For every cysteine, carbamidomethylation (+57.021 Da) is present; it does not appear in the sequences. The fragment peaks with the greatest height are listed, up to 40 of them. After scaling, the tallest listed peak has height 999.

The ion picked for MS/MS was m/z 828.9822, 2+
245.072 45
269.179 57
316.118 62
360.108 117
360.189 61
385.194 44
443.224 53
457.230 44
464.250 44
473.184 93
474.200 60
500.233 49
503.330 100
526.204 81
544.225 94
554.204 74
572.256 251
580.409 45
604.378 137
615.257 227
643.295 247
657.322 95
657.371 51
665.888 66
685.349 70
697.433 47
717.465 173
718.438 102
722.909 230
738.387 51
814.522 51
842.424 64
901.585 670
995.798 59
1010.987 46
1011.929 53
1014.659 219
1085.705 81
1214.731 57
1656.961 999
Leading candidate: VIDDEALALLTSLKR
P(correct): 0.99
Modified residues: none; Formula: C73H129N19O24; Explained intensity: 62%; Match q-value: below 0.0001; Precursor neutral mass: 1655.950 Da; Order taken from the database: V1-I2, D3-E5, A8-L9, S12-R15
Marked peaks:
245.072 45 unassigned
269.179 57 unassigned
316.118 62 unassigned
360.108 117 unassigned
360.189 61 unassigned
385.194 44 unassigned
443.224 53 unassigned
457.230 44 unassigned
464.250 44 unassigned
473.184 93 int(IDDE)
474.200 60 unassigned
500.233 49 unassigned
503.330 100 y4
526.204 81 unassigned
544.225 94 unassigned
554.204 74 unassigned
572.256 251 b5
580.409 45 unassigned
604.378 137 y5
615.257 227 unassigned
643.295 247 b6
657.322 95 unassigned
657.371 51 unassigned
665.888 66 unassigned
685.349 70 unassigned
697.433 47 unassigned
717.465 173 y6
718.438 102 unassigned
722.909 230 y13²⁺
738.387 51 unassigned
814.522 51 unassigned
842.424 64 unassigned
901.585 670 y8
995.798 59 unassigned
1010.987 46 unassigned
1011.929 53 unassigned
1014.659 219 y9
1085.705 81 y10
1214.731 57 unassigned
1656.961 999 prec

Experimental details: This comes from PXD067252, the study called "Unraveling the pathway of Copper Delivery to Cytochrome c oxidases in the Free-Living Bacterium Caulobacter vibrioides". Source species: Caulobacter vibrioides NA1000. enzyme=trypsin. Instrument of acquisition: timsTOF Pro.